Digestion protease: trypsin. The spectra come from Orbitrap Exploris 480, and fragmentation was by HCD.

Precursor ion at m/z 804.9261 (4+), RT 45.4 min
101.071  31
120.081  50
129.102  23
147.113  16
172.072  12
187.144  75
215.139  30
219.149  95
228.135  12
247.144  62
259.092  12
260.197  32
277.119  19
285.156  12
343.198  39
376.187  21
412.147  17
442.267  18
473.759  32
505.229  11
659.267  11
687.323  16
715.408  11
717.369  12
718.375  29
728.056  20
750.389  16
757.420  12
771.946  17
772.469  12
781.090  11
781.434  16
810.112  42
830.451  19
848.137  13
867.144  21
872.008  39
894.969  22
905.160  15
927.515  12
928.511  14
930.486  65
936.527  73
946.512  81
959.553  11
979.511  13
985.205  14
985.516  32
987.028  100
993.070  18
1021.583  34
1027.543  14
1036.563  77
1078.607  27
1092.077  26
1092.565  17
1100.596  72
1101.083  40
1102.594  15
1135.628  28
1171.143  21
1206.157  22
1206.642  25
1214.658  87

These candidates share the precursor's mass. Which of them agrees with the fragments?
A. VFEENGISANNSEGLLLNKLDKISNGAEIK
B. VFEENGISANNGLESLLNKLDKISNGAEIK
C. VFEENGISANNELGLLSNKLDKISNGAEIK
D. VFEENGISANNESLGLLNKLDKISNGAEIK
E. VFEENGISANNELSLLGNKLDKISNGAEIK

It's B: VFEENGISANNGLESLLNKLDKISNGAEIK. Matching b and y ions: 17 for A, 20 for B, 17 for C, 17 for D and 16 for E.

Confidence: firm
Labelled peaks: immonium F at 120.081 | y1-18 at 129.102 | y1 at 147.113 | internal NG at 172.072 | a2 at 219.149 | internal LN at 228.135 | b2 at 247.144 | internal EE at 259.092 | y2 at 260.197 | internal FE at 277.119 | internal NGI at 285.156 | b3 at 376.187 | y4-18 at 442.267 | b4 at 505.229 | b6-17 at 659.267 | y13^2+ at 715.408 | y7 at 718.375 | y21^3+ at 757.420 | y14^2+ at 771.946 | y22^3+ at 781.090 | y23^3+ at 810.112 | y16^2+ at 872.008 | y17-18^2+ at 927.515 | y17^2+ at 936.527 | y9 at 959.553 | y18^2+ at 993.070 | y19^2+ at 1021.583 | y20^2+ at 1078.607 | y21^2+ at 1135.628 | y22^2+ at 1171.143 | y23-17^2+ at 1206.157 | y23^2+ at 1214.658